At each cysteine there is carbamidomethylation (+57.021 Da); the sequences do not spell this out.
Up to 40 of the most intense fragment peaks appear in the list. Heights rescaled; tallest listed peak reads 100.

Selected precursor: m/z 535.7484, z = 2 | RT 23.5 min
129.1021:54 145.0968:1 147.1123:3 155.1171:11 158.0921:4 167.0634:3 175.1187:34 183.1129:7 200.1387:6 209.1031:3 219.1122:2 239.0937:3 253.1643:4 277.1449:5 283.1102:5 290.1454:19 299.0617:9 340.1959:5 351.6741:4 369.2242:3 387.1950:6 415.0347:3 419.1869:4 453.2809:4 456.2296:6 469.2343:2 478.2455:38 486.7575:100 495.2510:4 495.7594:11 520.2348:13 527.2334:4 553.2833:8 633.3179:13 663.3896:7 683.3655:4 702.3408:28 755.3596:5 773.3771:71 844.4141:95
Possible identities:
#1 KAAS[+79.9663]LTEDR	0.99
Modifications: phosphorylation on S4 | Theoretical neutral mass: 1069.4805 Da | Precursor mass error: +1.6 ppm | Explained intensity: 70% | Source protein: Eukaryotic translation initiation factor 4 gamma 1 (EIF4G1, Q04637) | Residues: 1206-1214 | Organism: Homo sapiens | Precursor neutral mass: 1069.482 Da | Stretches of unproven order: K1-A2, A3-S4
Fragment matches:
prec-H3PO4 2+: 486.7575
y8-H3PO4: 844.4141
y7-H3PO4: 773.3771
y1: 175.1187
y6-H3PO4: 702.3408
y2: 290.1454
y4: 520.2348
y5: 633.3179
b2-NH3: 183.1129
y7-H3PO4 2+: 387.1950
b2: 200.1387
b4-H3PO4: 340.1959
y6-H3PO4 2+: 351.6741
prec-NH3 2+: 527.2334
y3: 419.1869
b5-H3PO4: 453.2809
b7-H3PO4: 683.3655
y1-NH3: 158.0921
b3-H2O: 253.1643

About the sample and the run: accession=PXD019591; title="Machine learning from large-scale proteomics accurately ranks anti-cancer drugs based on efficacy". The sample was taken from Homo sapiens. Sample conditions: material: cancer cell line. The protease here was trypsin. The mass spectrometer was Q Exactive Plus.